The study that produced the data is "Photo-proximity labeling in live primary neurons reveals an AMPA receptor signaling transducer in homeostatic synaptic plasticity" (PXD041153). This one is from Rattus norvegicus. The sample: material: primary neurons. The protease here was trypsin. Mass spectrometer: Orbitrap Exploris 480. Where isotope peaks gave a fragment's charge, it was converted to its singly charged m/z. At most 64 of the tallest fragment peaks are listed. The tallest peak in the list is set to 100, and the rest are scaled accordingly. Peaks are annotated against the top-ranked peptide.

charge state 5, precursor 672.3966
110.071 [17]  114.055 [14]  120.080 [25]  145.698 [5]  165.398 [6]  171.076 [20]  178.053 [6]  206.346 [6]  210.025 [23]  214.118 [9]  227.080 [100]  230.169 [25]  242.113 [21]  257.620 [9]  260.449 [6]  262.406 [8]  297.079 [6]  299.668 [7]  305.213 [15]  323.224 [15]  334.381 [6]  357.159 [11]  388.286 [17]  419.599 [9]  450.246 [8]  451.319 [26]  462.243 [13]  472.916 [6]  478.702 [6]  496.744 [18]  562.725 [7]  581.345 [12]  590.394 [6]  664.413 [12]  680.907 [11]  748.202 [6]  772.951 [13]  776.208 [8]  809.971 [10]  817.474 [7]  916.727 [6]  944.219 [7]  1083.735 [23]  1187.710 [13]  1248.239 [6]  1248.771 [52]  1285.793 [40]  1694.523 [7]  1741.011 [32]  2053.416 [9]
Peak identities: 451.319 -> y1 +K[TMTpro], 1083.735 -> y4 +SLK[TMTpro], 1285.793 -> y6 +SD, 772.951 -> y8++ +C[Carbamidomethyl]V, 1741.011 -> y10 +PV, 114.055 -> b1 +[Acetyl]-A, 171.076 -> b2 +G, 242.113 -> b3 +A, 214.118 -> a3, 357.159 -> internal PVC[Carbamidomethyl], 450.246 -> internal HALQ, 462.243 -> internal PGVHA, 110.071 -> immonium H, 305.213 -> cleaved tag
Putative IDs:
  [Acetyl]-AGAQPGVHALQLK[TMTpro]PVC[Carbamidomethyl]VSDSLK[TMTpro]K[TMTpro]	90%
Theoretical neutral mass: 3356.9424 Da
Mass error: +1.3 ppm
Matched intensity: 35%
Bonds covered: 8 of 22
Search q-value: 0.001
Organism: Rattus norvegicus
Precursor neutral mass: 3356.947 Da